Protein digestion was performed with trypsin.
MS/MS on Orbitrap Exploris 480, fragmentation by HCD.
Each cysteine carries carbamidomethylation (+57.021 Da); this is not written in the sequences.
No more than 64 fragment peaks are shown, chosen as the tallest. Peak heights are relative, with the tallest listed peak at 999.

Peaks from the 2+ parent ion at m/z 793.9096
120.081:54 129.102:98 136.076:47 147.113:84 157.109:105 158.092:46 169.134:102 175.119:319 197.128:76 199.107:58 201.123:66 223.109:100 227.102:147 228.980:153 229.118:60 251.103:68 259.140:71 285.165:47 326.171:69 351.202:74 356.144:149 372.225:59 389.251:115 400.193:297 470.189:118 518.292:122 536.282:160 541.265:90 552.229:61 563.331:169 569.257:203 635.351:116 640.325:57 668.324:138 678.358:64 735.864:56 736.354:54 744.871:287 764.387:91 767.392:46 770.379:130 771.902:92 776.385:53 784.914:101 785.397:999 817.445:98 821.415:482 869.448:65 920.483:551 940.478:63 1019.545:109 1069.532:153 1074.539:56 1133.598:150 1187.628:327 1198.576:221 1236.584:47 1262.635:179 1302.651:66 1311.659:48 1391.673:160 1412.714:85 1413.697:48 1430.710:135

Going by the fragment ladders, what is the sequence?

A neutral mass of 1585.805 Da follows from the precursor at m/z 793.9096 with charge 2+.

Reading from the C-terminal end, the y series starts at water plus a proton (19.018):
y1 175.119: +156.101 = R
y3 389.251: +214.132 = a gap that fits L/I + T (order open)
y4 518.292: +129.041 = E
y ion 817.445: +299.153 = a gap that fits L/I + W (order open)
y ion 1074.539: +257.094 = a gap that fits C(+57.02) + P, or E + Q (order open)
y ion 1187.628: +113.089 = L/I
y ion 1302.651: +115.023 = D
y ion 1430.710: +128.059 = Q
Delta mass, final y ion to intact peptide (MH+): 156.10 = R

b ions, from the N-terminus, starting at a proton (1.007):
b2 285.165: +284.158 = a gap that fits Q + R (order open)
b3 400.193: +115.028 = D
b ion 770.379: +370.186 = unidentified residues
b ion 869.448: +99.069 = V
b ion 940.478: +71.030 = A
b ion 1069.532: +129.054 = E
b ion 1198.576: +129.044 = E
b ion 1311.659: +113.083 = L/I
b ion 1412.714: +101.055 = T
From the last b ion up to MH+ less water: 156.09 = R

Putting the steps together: RQDL[257.094]VAEELTR. This is not a full sequence. Each L may be isoleucine.

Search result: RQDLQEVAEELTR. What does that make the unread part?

257.094: QE, 257.101 by calculation
Whole peptide: calculated 1585.806 Da, measured 1585.805.

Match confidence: near certain, 99%
Assigned peaks: 785.397 -> parent-NH3^2, 1187.628 -> y10, 175.119 -> y1, 400.193 -> b3, 1198.576 -> b10, 1069.532 -> b9, 1430.710 -> y12, 770.379 -> b6, 518.292 -> y4, 389.251 -> y3, 157.109 -> y1-H2O, 784.914 -> parent-H2O^2, 817.445 -> y7, 1412.714 -> b12, 259.140 -> y2-NH3, 1302.651 -> y11, 201.123 -> int(DL-CO), 869.448 -> b7, 940.478 -> b8, 229.118 -> int(DL), 372.225 -> y3-NH3, 1074.539 -> y9, 1413.697 -> y12-NH3, 1311.659 -> b11, 285.165 -> b2, 158.092 -> y1-NH3
Looks chimeric with: VPEENVVGEVGQGFK, charge 2, m/z 794.41; its peaks: 147.113 -> y1, 197.128 -> b2, 326.171 -> b3, 351.202 -> y3, 536.282 -> y5, 569.257 -> b5, 635.351 -> y6, 668.324 -> b6, 767.392 -> b7, 821.415 -> y8, 920.483 -> y9, 1133.598 -> y11, 1262.635 -> y12, 1391.673 -> y13